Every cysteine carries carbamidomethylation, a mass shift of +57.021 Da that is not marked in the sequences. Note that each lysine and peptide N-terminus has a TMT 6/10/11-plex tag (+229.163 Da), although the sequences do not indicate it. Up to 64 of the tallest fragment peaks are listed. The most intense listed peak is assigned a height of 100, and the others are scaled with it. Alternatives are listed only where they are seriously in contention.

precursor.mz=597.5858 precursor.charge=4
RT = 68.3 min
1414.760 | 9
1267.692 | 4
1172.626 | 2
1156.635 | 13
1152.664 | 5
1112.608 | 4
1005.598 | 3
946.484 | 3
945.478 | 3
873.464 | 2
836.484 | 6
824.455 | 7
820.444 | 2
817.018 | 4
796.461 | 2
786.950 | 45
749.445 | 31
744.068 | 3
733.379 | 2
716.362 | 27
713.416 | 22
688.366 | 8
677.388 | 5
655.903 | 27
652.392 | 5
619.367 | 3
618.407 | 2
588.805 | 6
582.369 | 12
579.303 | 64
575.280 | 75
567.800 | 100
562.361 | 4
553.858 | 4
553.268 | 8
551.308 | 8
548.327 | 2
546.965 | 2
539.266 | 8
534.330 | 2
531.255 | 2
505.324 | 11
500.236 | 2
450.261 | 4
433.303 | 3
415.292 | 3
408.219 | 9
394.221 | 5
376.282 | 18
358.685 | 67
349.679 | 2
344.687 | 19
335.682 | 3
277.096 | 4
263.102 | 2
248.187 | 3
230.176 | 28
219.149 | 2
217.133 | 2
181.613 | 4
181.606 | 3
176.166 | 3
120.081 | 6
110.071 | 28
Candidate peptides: {"YGEHVFDFGKPFEK": "99%"}
PTMs: only the fixed ones; Intensity explained: 55%; Bonds covered: 12 of 13; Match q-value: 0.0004; Source protein: Lysine--tRNA ligase, heat inducible (lysU, P0A8N6); Protein positions: 313-326; Observed mass: 2386.314 Da; Order taken from the database: Y1-G2
Ions assigned: 376.282 y1, 505.324 y2, 652.392 y3, 749.445 y4, 553.858 y5++, 582.369 y6++, 655.903 y7++, 713.416 y8++, 786.950 y9++, 836.484 y10++, 450.261 b2, 579.303 b3, 716.362 b4, 358.685 b4++, 408.219 b5++, 539.266 b7++, 546.965 b10+++, 349.679 b4-H2O++, 551.308 a3, 688.366 a4, 263.102 internal FD, 415.292 internal GK, 562.361 internal FGK, 677.388 internal DFGK, 110.071 Imm-H, 120.081 Imm-F

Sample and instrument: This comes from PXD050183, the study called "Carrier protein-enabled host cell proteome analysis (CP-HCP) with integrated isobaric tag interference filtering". Taxon: Escherichia coli. Cleavage enzyme: trypsin. Measured on Orbitrap Fusion (HCD).